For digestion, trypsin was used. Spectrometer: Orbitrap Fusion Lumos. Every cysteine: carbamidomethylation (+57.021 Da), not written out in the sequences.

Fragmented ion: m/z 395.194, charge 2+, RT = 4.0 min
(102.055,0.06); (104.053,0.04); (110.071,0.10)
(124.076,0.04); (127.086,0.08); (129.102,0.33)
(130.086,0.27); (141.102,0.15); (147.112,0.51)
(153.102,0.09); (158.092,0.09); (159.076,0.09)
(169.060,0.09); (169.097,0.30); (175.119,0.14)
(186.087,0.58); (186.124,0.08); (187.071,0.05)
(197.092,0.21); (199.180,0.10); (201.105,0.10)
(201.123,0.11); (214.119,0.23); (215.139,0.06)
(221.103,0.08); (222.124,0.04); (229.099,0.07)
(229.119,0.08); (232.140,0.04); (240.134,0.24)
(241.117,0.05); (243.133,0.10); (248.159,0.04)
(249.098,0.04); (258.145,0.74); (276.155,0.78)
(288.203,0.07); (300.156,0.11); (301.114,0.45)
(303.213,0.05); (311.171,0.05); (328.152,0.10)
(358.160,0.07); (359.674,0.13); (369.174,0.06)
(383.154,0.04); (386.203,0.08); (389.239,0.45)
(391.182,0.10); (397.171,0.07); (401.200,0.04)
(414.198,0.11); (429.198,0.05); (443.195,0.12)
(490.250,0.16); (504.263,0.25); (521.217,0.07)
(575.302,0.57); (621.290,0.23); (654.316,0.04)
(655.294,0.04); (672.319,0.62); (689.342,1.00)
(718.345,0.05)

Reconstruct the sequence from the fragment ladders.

For the precursor at m/z 395.194 in charge state 2+, the neutral mass is 788.373 Da.

Series: y; read from: C-terminus; start: water plus a proton (19.018):
y1 147.112: +128.094 = K
y2 276.155: +129.043 = E
y3 391.182: +115.027 = D
y4 490.250: +99.068 = V
y5 621.290: +131.040 = M
y6 718.345: +97.055 = P
From the last y ion to the intact peptide (MH+): 71.04 = A

We match the spectrum to APMVDEK, calculated mass 788.374 Da.

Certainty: 99%
Explained peaks:
mz,ion
102.055,imm(E)
104.053,imm(M)
129.102,y1-H2O
130.086,y1-NH3
141.102,a2
147.112,y1
169.097,b2
258.145,y2-H2O
276.155,y2
359.674,y6²⁺
391.182,y3
443.195,int(PMVD)
490.250,y4
621.290,y5
718.345,y6